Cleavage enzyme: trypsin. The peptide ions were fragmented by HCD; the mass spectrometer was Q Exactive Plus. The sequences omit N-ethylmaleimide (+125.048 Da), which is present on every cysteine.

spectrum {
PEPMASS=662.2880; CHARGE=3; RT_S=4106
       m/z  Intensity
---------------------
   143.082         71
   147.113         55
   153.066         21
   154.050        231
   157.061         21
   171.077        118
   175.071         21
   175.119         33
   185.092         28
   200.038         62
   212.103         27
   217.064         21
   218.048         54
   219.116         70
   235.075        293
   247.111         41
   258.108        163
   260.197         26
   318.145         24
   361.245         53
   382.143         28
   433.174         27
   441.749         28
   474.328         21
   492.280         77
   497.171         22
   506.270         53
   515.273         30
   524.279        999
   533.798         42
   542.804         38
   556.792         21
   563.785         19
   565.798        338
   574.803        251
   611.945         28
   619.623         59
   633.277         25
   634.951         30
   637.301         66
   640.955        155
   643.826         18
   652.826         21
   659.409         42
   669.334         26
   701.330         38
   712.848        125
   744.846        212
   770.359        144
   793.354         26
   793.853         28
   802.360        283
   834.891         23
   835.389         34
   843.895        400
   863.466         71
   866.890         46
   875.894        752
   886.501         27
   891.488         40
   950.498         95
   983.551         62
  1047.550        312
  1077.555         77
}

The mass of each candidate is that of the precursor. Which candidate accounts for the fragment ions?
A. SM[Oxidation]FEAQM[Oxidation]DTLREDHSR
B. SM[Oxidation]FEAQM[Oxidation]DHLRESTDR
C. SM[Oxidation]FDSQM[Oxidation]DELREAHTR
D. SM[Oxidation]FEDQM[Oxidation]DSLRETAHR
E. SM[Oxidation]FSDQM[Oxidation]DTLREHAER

Answer: C, SM[Oxidation]FDSQM[Oxidation]DELREAHTR. Ion matches (b and y): 5 for A, 5 for B, 12 for C, 6 for D and 9 for E.

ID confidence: 99%
Annotated peaks: {"171.077": "b2-CH4SO", "175.119": "y1", "217.064": "b2-H2O", "235.075": "b2", "318.145": "b3-CH4SO", "382.143": "b3", "433.174": "b4-CH4SO", "441.749": "y7++", "497.171": "b4", "506.270": "y8++", "563.785": "y9++", "633.277": "y15+++", "637.301": "y10++", "640.955": "precursor-CH4SO+++", "669.334": "y11-CH4SO++", "701.330": "y11++", "712.848": "y12-CH4SO++", "744.846": "y12++", "770.359": "y13-CH4SO++", "793.354": "y13-H2O++", "793.853": "y13-NH3++", "802.360": "y13++", "843.895": "y14-CH4SO++", "866.890": "y14-H2O++", "875.894": "y14++"}
Probable second peptide in the scan: SSTPSGM[Oxidation]GQLTIK [z=2] - y1 147.113, b2 175.071, y2 260.197, y3 361.245, y4 474.328, y6 659.409, y8 863.466, y9 950.498, y10 1047.550